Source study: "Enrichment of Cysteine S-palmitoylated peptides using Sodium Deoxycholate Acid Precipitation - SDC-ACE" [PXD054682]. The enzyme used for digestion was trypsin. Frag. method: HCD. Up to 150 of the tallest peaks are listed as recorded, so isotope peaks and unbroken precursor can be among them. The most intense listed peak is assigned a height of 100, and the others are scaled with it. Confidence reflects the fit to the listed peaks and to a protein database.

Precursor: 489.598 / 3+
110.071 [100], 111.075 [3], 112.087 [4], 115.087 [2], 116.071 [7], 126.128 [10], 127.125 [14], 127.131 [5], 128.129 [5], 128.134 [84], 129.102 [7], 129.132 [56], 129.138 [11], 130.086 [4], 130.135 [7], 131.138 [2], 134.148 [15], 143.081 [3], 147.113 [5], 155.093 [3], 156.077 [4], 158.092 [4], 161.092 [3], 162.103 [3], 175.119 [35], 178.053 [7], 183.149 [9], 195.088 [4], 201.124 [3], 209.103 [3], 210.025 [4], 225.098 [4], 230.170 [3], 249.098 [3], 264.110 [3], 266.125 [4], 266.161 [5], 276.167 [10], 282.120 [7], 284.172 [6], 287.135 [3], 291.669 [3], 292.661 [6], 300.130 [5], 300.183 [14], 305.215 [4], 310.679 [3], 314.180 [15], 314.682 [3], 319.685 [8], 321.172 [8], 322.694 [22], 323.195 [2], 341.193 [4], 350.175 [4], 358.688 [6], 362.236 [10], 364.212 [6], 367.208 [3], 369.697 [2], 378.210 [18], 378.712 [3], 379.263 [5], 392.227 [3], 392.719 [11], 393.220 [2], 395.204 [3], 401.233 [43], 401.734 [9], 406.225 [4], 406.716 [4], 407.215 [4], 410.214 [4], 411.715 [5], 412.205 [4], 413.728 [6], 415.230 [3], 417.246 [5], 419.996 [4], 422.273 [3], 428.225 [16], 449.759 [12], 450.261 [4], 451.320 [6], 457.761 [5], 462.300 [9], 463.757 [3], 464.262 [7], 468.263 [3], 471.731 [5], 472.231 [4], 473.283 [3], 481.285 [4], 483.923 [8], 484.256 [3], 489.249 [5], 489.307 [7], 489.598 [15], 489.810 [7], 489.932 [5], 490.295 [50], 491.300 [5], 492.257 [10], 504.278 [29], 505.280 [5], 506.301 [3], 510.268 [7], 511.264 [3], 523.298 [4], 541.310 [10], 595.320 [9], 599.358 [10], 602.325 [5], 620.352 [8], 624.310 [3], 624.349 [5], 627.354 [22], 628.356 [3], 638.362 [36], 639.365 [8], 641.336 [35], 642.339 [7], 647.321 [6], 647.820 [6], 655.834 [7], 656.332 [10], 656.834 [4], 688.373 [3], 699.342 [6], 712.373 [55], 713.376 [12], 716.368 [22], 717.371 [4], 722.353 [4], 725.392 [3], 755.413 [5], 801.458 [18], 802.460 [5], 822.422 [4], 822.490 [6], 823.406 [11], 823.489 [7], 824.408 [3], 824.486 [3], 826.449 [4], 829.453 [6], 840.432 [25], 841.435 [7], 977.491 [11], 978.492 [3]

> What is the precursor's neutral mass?
From (m/z − 1.00728) × 3 we get 1465.772 Da.

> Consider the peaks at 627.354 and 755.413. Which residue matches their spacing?
A gap of 128.059 fits glutamine (Q), residue mass 128.059.

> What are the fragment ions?
- y_1 +R, 175.119
- y_3 +LE, 417.246
- y_4 +S, 504.278
- y_5 +H, 641.336
- y_5++, 321.172
- y_6 +A, 712.373
- y_7 +Q, 840.432
- y_8 +H, 977.491
- b_1 +[+304.2071]-G, 362.236
- b_3 +QH, 627.354
- b_3++, 314.180
- b_4 +Q, 755.413
- b_4++, 378.210
- b_5 +A, 826.449
- b_5++, 413.728
- y_1-NH3, 158.092
- y_2-NH3, 287.135
- y_5-NH3, 624.310
- y_7-H2O, 822.422
- y_7-NH3, 823.406
- y_7-H2O++, 411.715
- y_7-NH3++, 412.205
- b_4-NH3++, 369.697
- a_2, 462.300
- a_3, 599.358
- precursor-NH3+++, 483.923
- precursor+++, 489.598
- int(SL), 201.124
- int(AH), 209.103
- int(HS), 225.098
- int(QH), 266.125
- immonium H, 110.071
- immonium R-NH3, 112.087
- intact tag, 305.215
- reporter, 126.128
- reporter, 127.125
- reporter, 127.131
- reporter, 128.129
- reporter, 128.134
- reporter, 129.132
- reporter, 129.138
- reporter, 130.135
- reporter, 131.138
- reporter, 134.148
- immonium H iso1, 111.075
- b_3++ iso1, 314.682
- b_4++ iso1, 378.712
- precursor-NH3+++ iso1, 484.256
- precursor+++ iso1, 489.932
- y_4 iso1, 505.280
- b_3 iso1, 628.356
- y_5 iso1, 642.339
- y_6 iso1, 713.376
- y_7-NH3 iso1, 824.408
- y_7 iso1, 841.435
- y_8 iso1, 978.492

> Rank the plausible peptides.
[+304.2071]-GQHQAHSLER [0.99]

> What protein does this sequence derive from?
Myelin proteolipid protein (Plp1, P60202, Mus musculus), residues 128 to 137.

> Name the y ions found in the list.
y1, y3, y4, y5, y6, y7 and y8.

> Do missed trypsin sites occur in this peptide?
Missed cleavages: none.

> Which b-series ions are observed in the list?
b1, b3, b4 and b5.